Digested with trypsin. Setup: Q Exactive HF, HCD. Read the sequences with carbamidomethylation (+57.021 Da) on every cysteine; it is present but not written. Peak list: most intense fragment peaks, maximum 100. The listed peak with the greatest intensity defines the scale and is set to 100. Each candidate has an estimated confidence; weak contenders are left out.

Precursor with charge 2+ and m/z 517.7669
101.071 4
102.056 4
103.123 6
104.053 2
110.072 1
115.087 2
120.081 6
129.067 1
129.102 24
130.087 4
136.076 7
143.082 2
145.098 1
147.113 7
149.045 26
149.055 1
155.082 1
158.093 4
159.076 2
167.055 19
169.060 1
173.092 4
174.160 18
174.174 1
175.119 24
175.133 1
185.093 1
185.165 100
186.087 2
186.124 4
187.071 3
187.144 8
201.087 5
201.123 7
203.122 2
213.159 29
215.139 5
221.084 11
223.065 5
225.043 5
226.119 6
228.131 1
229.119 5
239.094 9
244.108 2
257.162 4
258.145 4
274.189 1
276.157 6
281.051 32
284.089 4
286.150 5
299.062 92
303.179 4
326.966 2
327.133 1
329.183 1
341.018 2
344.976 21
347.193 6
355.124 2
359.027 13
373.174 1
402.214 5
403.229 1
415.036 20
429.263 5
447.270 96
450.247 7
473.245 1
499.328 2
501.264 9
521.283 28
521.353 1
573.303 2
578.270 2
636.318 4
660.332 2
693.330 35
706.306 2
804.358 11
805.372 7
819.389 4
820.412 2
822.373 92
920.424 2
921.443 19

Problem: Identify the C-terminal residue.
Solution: R, arginine.

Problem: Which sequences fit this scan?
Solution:
* IVEGDAFQR - near certain, 99%

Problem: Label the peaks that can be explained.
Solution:
m/z 185.165: a2
m/z 822.373: y7
m/z 693.330: y6
m/z 213.159: b2
m/z 521.283: y4
m/z 175.119: y1
m/z 921.443: y8
m/z 804.358: y7-H2O
m/z 450.247: y3
m/z 120.081: Imm-F
m/z 286.150: y2-NH3
m/z 102.056: Imm-E
m/z 303.179: y2
m/z 101.071: Imm-Q
m/z 158.093: y1-NH3